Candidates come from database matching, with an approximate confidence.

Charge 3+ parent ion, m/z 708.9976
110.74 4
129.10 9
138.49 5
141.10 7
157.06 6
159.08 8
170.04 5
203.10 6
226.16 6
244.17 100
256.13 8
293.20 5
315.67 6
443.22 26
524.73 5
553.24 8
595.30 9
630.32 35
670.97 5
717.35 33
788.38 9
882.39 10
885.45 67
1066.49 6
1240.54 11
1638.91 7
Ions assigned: [(630.32, "y5"), (315.67, "y5(2+)"), (717.35, "y6"), (788.38, "y7"), (885.45, "y8"), (443.22, "y8(2+)"), (159.08, "b2"), (882.39, "b8"), (1066.49, "b10"), (1240.54, "b12"), (524.73, "b10-H2O(2+)"), (256.13, "int SPA")]
Best hit: ASSSYRETPSSSPASPQETR
How sure: 90%
Mods: none | Bond coverage: 7 of 19 | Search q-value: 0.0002 | Protein match: Sorbin and SH3 domain-containing protein 1 (SORBS1, Q9BX66) | Position in protein: 75-94 | Protein's organism: Homo sapiens | Neutral mass: 2123.971 Da

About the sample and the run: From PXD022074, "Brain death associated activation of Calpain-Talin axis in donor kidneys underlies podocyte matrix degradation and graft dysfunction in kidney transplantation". Sample species: Homo sapiens. The sample: run type: fraction series; material: kidney cortex biopsy, pooled; fraction: gel slice 08. The protein sample was treated with trypsin for digestion. Spectrometer: Q Exactive HF.